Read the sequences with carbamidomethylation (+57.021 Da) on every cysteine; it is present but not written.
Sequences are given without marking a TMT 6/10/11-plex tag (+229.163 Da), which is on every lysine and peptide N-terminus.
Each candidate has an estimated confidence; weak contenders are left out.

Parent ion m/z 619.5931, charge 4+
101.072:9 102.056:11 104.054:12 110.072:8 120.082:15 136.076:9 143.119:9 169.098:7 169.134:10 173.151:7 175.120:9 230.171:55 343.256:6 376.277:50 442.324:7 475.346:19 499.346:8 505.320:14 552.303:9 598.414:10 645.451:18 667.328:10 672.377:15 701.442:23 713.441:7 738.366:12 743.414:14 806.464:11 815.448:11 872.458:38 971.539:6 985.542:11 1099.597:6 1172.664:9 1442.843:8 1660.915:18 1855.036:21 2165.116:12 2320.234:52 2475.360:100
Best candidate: no reliable match
Observed mass: 2474.343 Da

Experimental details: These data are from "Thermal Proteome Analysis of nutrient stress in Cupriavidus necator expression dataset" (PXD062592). Source organism: Cupriavidus necator H16. Sample details: strain: H16; material: cells. Protein cleavage by trypsin. What were the spectra measured on? Q Exactive. Charge deconvolution was applied to those fragments whose charge was readable.